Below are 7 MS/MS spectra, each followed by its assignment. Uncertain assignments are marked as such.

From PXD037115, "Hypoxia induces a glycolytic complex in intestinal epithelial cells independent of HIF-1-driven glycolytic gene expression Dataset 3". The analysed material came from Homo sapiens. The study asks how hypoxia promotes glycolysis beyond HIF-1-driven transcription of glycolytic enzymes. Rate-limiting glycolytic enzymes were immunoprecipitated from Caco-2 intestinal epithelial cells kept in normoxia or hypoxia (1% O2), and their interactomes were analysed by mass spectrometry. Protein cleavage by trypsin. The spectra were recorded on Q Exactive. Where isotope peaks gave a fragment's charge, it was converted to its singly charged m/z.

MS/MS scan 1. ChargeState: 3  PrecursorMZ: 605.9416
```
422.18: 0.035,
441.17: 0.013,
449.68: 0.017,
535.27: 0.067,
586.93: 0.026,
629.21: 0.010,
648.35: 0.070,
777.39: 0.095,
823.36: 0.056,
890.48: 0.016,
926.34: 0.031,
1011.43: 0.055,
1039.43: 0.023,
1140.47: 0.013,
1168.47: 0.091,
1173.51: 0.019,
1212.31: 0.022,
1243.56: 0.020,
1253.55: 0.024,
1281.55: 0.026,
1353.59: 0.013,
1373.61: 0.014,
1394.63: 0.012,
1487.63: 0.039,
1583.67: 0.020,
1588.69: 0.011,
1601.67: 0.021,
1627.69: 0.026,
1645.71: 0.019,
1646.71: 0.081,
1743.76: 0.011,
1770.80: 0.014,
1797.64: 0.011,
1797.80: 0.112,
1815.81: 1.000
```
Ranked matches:
1) GLGTDEDSLIEIIC(+57.02)SR, carrying a potassium ion in place of a proton (+37.956 Da) at an undetermined site	0.90
Fragment matches:
```
422.18: 0.035 (y3),
441.17: 0.013 (none),
449.68: 0.017 (none),
535.27: 0.067 (y4),
586.93: 0.026 (y15³⁺),
629.21: 0.010 (none),
648.35: 0.070 (y5),
777.39: 0.095 (y6),
823.36: 0.056 (y14²⁺),
890.48: 0.016 (y7),
926.34: 0.031 (b9),
1011.43: 0.055 (a10),
1039.43: 0.023 (b10),
1140.47: 0.013 (none),
1168.47: 0.091 (b11),
1173.51: 0.019 (none),
1212.31: 0.022 (none),
1243.56: 0.020 (y10),
1253.55: 0.024 (a12),
1281.55: 0.026 (b12),
1353.59: 0.013 (none),
1373.61: 0.014 (none),
1394.63: 0.012 (b13),
1487.63: 0.039 (y12),
1583.67: 0.020 (none),
1588.69: 0.011 (y13),
1601.67: 0.021 (none),
1627.69: 0.026 (y14-H2O),
1645.71: 0.019 (y14),
1646.71: 0.081 (none),
1743.76: 0.011 (none),
1770.80: 0.014 (none),
1797.64: 0.011 (none),
1797.80: 0.112 (none),
1815.81: 1.000 (precursor)
```

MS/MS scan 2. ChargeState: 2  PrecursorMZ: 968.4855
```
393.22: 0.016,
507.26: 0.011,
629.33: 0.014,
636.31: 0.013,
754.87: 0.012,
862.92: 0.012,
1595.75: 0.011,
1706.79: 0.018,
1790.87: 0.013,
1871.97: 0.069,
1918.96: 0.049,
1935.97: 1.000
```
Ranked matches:
1) VIQSSGGLSKDDIENM(+15.99)VK	0.90
PTMs: oxidation on M16 | Bond coverage: 6 of 17 | Termini: one end was not made by the enzyme
Fragment matches:
```
393.22: 0.016 (y3),
507.26: 0.011 (y4),
629.33: 0.014 (b7),
636.31: 0.013 (y5),
754.87: 0.012 (y14²⁺),
862.92: 0.012 (none),
1595.75: 0.011 (y15),
1706.79: 0.018 (y16-NH3),
1790.87: 0.013 (none),
1871.97: 0.069 (none),
1918.96: 0.049 (none),
1935.97: 1.000 (precursor)
```

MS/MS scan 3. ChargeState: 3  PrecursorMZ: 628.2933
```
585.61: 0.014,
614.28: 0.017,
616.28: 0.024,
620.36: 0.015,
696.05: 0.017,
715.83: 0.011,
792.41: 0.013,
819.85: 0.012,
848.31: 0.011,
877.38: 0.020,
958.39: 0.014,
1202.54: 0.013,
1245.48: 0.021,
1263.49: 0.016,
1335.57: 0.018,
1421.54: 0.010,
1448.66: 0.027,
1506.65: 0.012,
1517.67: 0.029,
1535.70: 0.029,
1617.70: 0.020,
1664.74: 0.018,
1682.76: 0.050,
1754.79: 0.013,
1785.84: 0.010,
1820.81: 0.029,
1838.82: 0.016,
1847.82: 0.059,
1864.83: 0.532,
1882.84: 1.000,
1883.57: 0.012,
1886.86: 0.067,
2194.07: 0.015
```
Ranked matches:
1) EAFSLFDKDGDGTITTK + a potassium ion in place of a proton (+37.956 Da) (site open)	0.40
2) none of these	0.60
Fragment matches:
```
585.61: 0.014 (none),
614.28: 0.017 (none),
616.28: 0.024 (none),
620.36: 0.015 (y6),
696.05: 0.017 (none),
715.83: 0.011 (y13-H2O²⁺),
792.41: 0.013 (y8),
819.85: 0.012 (none),
848.31: 0.011 (b7),
877.38: 0.020 (none),
958.39: 0.014 (b8-H2O),
1202.54: 0.013 (none),
1245.48: 0.021 (b11-H2O),
1263.49: 0.016 (b11),
1335.57: 0.018 (y12),
1421.54: 0.010 (b13),
1448.66: 0.027 (y13),
1506.65: 0.012 (none),
1517.67: 0.029 (y14-H2O),
1535.70: 0.029 (y14),
1617.70: 0.020 (b15-H2O),
1664.74: 0.018 (y15-H2O),
1682.76: 0.050 (y15),
1754.79: 0.013 (none),
1785.84: 0.010 (none),
1820.81: 0.029 (none),
1838.82: 0.016 (none),
1847.82: 0.059 (none),
1864.83: 0.532 (none),
1882.84: 1.000 (precursor),
1883.57: 0.012 (none),
1886.86: 0.067 (none),
2194.07: 0.015 (none)
```

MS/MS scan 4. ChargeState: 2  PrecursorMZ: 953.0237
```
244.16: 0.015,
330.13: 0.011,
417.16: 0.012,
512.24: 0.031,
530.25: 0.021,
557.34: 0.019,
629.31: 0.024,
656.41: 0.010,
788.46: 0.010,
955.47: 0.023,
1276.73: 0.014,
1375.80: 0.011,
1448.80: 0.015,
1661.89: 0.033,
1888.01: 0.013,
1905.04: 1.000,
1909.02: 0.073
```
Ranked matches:
1) DVDSLVIEHIQVNKAPK	0.90
PTMs: none | Bond coverage: 7 of 16 | Termini: one end was not made by the enzyme
Fragment matches:
```
244.16: 0.015 (y2),
330.13: 0.011 (b3),
417.16: 0.012 (b4),
512.24: 0.031 (b5-H2O),
530.25: 0.021 (b5),
557.34: 0.019 (y5),
629.31: 0.024 (b6),
656.41: 0.010 (y6),
788.46: 0.010 (y14²⁺),
955.47: 0.023 (none),
1276.73: 0.014 (y11),
1375.80: 0.011 (y12),
1448.80: 0.015 (none),
1661.89: 0.033 (b15),
1888.01: 0.013 (none),
1905.04: 1.000 (precursor),
1909.02: 0.073 (none)
```

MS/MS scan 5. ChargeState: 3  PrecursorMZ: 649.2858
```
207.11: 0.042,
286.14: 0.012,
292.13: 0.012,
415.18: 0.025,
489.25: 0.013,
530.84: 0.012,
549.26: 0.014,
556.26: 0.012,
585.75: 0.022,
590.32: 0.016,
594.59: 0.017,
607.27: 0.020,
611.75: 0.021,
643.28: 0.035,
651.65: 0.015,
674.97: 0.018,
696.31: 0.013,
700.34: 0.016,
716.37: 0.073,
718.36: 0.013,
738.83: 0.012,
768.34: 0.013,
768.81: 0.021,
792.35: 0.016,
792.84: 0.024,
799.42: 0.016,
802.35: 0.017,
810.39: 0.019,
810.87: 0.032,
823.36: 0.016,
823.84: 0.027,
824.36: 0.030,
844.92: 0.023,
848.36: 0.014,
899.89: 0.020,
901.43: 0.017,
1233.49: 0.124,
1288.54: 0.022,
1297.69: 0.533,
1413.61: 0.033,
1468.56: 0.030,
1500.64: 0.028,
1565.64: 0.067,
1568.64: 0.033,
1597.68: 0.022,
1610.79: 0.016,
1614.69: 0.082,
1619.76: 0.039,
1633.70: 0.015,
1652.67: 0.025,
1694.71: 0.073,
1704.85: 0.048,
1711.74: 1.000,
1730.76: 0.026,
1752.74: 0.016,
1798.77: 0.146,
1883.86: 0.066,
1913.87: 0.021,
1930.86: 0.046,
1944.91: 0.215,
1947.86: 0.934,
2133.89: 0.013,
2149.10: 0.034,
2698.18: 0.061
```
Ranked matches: no peptide assigned

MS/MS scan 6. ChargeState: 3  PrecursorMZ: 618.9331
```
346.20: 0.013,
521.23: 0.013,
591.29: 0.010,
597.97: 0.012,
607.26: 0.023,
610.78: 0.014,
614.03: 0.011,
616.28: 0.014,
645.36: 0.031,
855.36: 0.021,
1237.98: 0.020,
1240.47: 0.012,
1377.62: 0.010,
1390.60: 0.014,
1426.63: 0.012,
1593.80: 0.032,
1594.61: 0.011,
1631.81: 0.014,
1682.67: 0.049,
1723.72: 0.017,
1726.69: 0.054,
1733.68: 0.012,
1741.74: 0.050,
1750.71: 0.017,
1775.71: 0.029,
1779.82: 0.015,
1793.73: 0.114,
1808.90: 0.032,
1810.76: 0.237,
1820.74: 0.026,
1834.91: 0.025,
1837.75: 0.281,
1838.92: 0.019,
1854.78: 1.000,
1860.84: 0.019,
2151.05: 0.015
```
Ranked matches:
1) KGTDIMYTGTLDC(+57.02)WR with a calcium ion in place of two protons (+37.947 Da) (unlocalised)	0.35
2) none of these	0.65
Fragment matches:
```
346.20: 0.013 (none),
521.23: 0.013 (y3),
591.29: 0.010 (b11²⁺),
597.97: 0.012 (none),
607.26: 0.023 (none),
610.78: 0.014 (none),
614.03: 0.011 (none),
616.28: 0.014 (none),
645.36: 0.031 (none),
855.36: 0.021 (none),
1237.98: 0.020 (none),
1240.47: 0.012 (none),
1377.62: 0.010 (none),
1390.60: 0.014 (none),
1426.63: 0.012 (none),
1593.80: 0.032 (none),
1594.61: 0.011 (none),
1631.81: 0.014 (none),
1682.67: 0.049 (none),
1723.72: 0.017 (none),
1726.69: 0.054 (y14),
1733.68: 0.012 (none),
1741.74: 0.050 (none),
1750.71: 0.017 (none),
1775.71: 0.029 (none),
1779.82: 0.015 (none),
1793.73: 0.114 (none),
1808.90: 0.032 (none),
1810.76: 0.237 (none),
1820.74: 0.026 (none),
1834.91: 0.025 (none),
1837.75: 0.281 (none),
1838.92: 0.019 (none),
1854.78: 1.000 (precursor),
1860.84: 0.019 (none),
2151.05: 0.015 (none)
```

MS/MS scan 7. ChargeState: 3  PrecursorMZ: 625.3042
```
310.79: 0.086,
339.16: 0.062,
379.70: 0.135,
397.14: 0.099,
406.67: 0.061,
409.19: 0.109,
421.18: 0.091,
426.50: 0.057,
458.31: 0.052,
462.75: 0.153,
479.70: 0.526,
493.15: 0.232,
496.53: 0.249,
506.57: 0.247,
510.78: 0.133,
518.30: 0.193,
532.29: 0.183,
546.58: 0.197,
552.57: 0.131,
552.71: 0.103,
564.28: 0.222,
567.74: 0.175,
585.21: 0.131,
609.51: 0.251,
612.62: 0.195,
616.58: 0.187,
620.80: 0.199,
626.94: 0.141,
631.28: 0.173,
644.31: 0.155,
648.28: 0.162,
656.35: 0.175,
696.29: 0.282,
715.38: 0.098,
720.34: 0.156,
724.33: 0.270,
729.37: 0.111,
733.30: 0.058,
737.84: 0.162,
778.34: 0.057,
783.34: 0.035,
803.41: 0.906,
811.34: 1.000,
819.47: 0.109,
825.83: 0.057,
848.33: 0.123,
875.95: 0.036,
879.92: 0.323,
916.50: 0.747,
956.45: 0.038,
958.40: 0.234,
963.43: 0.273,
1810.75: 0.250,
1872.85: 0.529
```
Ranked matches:
1) RPPSAFFLFC(+57.02)SEYRP	0.99
PTMs: carbamidomethylation on C10 | Bond coverage: 7 of 14 | Termini: one end was not made by the enzyme
Fragment matches:
```
310.79: 0.086 (none),
339.16: 0.062 (none),
379.70: 0.135 (none),
397.14: 0.099 (none),
406.67: 0.061 (none),
409.19: 0.109 (none),
421.18: 0.091 (none),
426.50: 0.057 (none),
458.31: 0.052 (none),
462.75: 0.153 (none),
479.70: 0.526 (y7²⁺),
493.15: 0.232 (none),
496.53: 0.249 (none),
506.57: 0.247 (none),
510.78: 0.133 (none),
518.30: 0.193 (none),
532.29: 0.183 (b9²⁺),
546.58: 0.197 (none),
552.57: 0.131 (none),
552.71: 0.103 (none),
564.28: 0.222 (y4),
567.74: 0.175 (none),
585.21: 0.131 (none),
609.51: 0.251 (none),
612.62: 0.195 (none),
616.58: 0.187 (none),
620.80: 0.199 (none),
626.94: 0.141 (none),
631.28: 0.173 (none),
644.31: 0.155 (none),
648.28: 0.162 (none),
656.35: 0.175 (b6),
696.29: 0.282 (none),
715.38: 0.098 (none),
720.34: 0.156 (b12²⁺),
724.33: 0.270 (none),
729.37: 0.111 (none),
733.30: 0.058 (none),
737.84: 0.162 (none),
778.34: 0.057 (none),
783.34: 0.035 (none),
803.41: 0.906 (b7),
811.34: 1.000 (y6),
819.47: 0.109 (none),
825.83: 0.057 (none),
848.33: 0.123 (none),
875.95: 0.036 (none),
879.92: 0.323 (b14²⁺),
916.50: 0.747 (b8),
956.45: 0.038 (none),
958.40: 0.234 (y7),
963.43: 0.273 (none),
1810.75: 0.250 (none),
1872.85: 0.529 (none)
```